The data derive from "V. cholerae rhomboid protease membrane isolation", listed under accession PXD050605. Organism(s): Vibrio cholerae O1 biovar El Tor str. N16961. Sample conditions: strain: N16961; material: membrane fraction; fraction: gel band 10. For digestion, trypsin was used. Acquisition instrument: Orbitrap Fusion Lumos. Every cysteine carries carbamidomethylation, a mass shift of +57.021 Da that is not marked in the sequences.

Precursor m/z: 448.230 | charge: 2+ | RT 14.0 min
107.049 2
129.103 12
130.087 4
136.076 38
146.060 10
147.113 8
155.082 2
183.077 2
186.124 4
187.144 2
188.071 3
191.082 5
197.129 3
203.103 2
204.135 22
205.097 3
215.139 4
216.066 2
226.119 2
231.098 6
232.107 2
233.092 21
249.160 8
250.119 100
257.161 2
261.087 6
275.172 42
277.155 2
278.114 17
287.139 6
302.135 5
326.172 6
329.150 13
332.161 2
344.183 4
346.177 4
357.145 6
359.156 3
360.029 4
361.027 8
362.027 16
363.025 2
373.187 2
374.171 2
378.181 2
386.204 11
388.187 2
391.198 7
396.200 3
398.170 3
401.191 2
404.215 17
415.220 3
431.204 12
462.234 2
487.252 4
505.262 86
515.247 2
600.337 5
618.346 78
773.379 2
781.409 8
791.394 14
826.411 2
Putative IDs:
#1 NYITEAGK [99%]
Modifications: none
Matched intensity: 77%
Backbone bonds with an ion: 7 of 7
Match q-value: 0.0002
Protein: Small ribosomal subunit protein bS18 (rpsR, Q9KUZ0)
Protein's organism: Vibrio cholerae
Neutral mass: 894.445 Da
Annotated peaks:
  129.103 y1-18
  130.087 y1-17
  136.076 Y immonium
  147.113 y1
  186.124 y2-18
  187.144 internal-IT-28
  197.129 internal-IT-18
  203.103 internal-TE-28
  204.135 y2
  215.139 internal-IT
  231.098 internal-TE
  249.160 internal-YI-28
  250.119 a2
  257.161 y3-18
  261.087 b2-17
  275.172 y3
  277.155 internal-YI
  278.114 b2
  302.135 internal-TEA
  326.172 internal-ITE-18
  344.183 internal-ITE
  359.156 internal-TEAG
  373.187 b3-18
  374.171 b3-17
  386.204 y4-18
  391.198 b3
  404.215 y4
  415.220 internal-ITEA
  487.252 y5-18
  505.262 y5
  600.337 y6-18
  618.346 y6
  781.409 y7